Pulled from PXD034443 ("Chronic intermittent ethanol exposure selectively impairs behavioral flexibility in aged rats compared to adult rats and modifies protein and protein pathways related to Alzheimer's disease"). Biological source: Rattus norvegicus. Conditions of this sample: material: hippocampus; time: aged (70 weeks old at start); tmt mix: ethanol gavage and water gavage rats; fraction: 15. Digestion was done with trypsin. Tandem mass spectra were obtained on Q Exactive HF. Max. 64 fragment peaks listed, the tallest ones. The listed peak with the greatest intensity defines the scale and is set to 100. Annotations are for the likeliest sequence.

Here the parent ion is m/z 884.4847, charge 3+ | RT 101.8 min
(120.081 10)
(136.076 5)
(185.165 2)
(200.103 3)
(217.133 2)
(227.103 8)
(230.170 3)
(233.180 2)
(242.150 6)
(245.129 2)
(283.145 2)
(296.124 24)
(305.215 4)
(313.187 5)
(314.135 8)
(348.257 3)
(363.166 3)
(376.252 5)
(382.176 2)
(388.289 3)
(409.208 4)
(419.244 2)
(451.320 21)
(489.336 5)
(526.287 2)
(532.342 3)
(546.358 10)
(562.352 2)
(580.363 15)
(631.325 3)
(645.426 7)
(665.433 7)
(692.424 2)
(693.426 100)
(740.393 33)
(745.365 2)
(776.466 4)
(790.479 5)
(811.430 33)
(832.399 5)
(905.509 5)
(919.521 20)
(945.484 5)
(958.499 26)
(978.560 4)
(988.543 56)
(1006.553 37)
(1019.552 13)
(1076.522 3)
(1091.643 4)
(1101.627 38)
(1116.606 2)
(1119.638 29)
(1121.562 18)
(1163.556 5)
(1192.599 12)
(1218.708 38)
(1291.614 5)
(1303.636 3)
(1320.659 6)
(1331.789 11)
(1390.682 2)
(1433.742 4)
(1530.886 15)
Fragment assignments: F immonium (120.08), Y immonium (136.08), int. QA (200.10), int. FP-CO (217.13), int. PE (227.10), int. IQ (242.15), int. FP (245.13), int. PES-H2O (296.12), intact tag (305.22), int. IQA (313.19), int. PES (314.14), a_1 (348.26), int. QAY (363.17), b_1 (376.25), int. AYF (382.18), y_1 (451.32), b_2 (489.34), int. PESLV (526.29), b_3 (546.36), y_2-H2O (562.35), y_2 (580.36), a_4 (665.43), b_4 (693.43), y_3 (740.39), b_5 (790.48), y_4 (811.43), b_6 (919.52), y_5 (958.50), a_7 (978.56), b_7-H2O (988.54), b_7 (1006.55), a_8 (1091.64), b_8-H2O (1101.63), b_8 (1119.64), y_6 (1121.56), y_7 (1192.60), b_9 (1218.71), y_8-NH3 (1303.64), y_8 (1320.66), b_10 (1331.79), y_9 (1433.74), b_12 (1530.89)
Plausible peptides:
#1 [TMTpro]-ALGFPESLVIQAYFAC[Carbamidomethyl]EK[TMTpro], 0.99
PTMs: a TMTpro tag on the N-terminus, carbamidomethylation on C16 and a TMTpro tag on K18 | Theoretical neutral mass: 2650.4326 Da | Matched intensity: 88% | Bond coverage: 17 of 17 | Source protein: UV excision repair protein RAD23 (Rad23a, A6IY71) | Organism: Rattus norvegicus | Measured neutral mass: 2650.432 Da